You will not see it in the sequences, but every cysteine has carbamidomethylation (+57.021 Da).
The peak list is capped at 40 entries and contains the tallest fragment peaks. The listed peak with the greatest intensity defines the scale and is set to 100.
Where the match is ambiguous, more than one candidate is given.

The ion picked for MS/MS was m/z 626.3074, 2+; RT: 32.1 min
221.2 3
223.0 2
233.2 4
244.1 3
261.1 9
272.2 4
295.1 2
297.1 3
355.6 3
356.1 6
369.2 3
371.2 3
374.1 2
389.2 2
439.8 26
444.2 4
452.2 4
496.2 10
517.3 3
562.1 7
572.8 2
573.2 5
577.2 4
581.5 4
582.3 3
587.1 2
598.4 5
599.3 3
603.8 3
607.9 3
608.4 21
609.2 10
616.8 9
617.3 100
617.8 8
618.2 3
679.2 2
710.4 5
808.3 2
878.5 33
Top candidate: EMLPAHETAPR
ID confidence: very strong
Monoisotopic mass: 1250.6078 Da
Matched intensity: 63%
Bonds covered: 6 of 10
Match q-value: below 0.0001
Precursor neutral mass: 1250.600 Da
Order not fixed by the main ion series: E1-M2, P4-A5, T8-A9, P10-R11
Ions assigned: {"y2+": 272.2, "y4+": 444.2, "y5+": 573.2, "y6+": 710.4, "y8+": 878.5, "y8++": 439.8, "y9++": 496.2, "b2+": 261.1, "b3+": 374.1, "b6+": 679.2, "b7+": 808.3, "a2+": 233.2, "precursor-H2O++": 617.3}

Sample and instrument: Sample from Prymnesium parvum. Sample conditions: strain: 12B1; material: lyophilized cell pellet; extract: tryptic peptides (urea/SDS lysate). Protein digestion was performed with trypsin. Run on Orbitrap Fusion, fragmented with CID. Fragment tolerance: 0.5 m/z.